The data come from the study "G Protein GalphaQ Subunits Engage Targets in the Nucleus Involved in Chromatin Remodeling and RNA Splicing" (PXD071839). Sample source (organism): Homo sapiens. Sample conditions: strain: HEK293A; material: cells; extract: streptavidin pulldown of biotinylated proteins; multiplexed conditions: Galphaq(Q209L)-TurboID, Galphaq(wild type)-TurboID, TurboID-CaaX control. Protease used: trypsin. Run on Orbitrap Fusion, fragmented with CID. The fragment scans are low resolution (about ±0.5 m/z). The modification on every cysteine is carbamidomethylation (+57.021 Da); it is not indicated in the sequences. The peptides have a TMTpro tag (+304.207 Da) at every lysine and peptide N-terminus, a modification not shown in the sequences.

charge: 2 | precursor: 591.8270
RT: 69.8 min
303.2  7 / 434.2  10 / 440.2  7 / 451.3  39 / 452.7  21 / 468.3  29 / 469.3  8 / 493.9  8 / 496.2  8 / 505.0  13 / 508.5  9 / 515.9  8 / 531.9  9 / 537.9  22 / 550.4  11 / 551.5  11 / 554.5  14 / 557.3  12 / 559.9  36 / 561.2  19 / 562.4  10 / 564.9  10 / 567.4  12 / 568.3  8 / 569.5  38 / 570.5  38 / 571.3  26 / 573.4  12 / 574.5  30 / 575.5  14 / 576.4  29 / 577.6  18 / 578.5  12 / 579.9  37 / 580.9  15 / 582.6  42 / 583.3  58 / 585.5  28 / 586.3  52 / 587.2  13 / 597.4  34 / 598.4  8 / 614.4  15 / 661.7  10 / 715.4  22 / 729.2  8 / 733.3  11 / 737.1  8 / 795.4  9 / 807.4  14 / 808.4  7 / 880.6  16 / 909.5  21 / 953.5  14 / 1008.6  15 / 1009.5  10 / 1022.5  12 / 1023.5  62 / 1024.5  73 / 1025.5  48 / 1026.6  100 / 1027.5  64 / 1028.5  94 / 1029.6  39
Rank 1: YEPTNVR (fairly high, 95%)
Mods: only the fixed ones; Elemental formula: C46[13C]7H84N12[15N]2O16; Precursor mass error: +2.5 ppm; Matched intensity: 20%; Cleavages seen: 5 of 6; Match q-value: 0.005; Protein: General transcription factor 3C polypeptide 3 (GTF3C3, Q9Y5Q9); Organism: Homo sapiens; Neutral mass: 1181.639 Da
Matched peaks:
mz,ion
586.3,y(5)
715.4,y(6)
468.3,b(1)
597.4,b(2)
795.4,b(4)
909.5,b(5)
1008.6,b(6)
440.2,a(1)
569.5,a(2)
582.6,prec-H2O 2+
469.3,b(1) isotope
587.2,y(5) isotope
598.4,b(2) isotope
1009.5,b(6) isotope